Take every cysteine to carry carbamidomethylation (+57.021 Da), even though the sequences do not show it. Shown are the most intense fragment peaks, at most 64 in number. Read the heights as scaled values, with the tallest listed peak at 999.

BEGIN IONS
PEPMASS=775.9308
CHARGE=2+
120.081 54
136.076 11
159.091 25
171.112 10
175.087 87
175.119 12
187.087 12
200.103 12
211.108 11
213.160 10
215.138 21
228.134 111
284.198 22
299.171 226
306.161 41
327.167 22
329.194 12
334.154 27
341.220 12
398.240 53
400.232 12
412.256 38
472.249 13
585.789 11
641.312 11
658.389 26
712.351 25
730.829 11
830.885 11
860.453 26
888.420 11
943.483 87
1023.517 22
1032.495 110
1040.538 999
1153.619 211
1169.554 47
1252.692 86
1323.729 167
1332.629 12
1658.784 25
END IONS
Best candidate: VQAVLPPALMMAPGR
Estimated confidence: near certain
Monoisotopic mass: 1549.8473 Da
Share of listed intensity explained: 77%
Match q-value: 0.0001
From protein: WD repeat-containing protein 26 (LOC113497806, A0A7E5VZ16)
Residues: 188-202
Taxon: Trichoplusia ni
Order taken from the database: V1-Q2, P7-M11, P13-G14
Peaks accounted for:
175.119  y1
329.194  y3
400.232  y4
943.483  y9
472.249  y9++
1040.538  y10
1153.619  y11
1252.692  y12
1323.729  y13
228.134  b2
299.171  b3
398.240  b4
1023.517  y10-NH3
211.108  b2-NH3
171.112  int. AV
200.103  int. QA
213.160  int. VL
284.198  int. AVL
412.256  int. QAVL
641.312  int. PPALMM

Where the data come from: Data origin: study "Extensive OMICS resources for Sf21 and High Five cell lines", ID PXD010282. Species in the dataset: Spodoptera frugiperda and Trichoplusia ni. Recorded for this sample: strain: High Five; material: cells; extract: tryptic peptides, high pH reversed-phase prefractionated; method: MaxQuant Andromeda peak list, HCD FTMS. Cleavage enzyme: trypsin. Where isotope peaks gave a fragment's charge, it was converted to its singly charged m/z.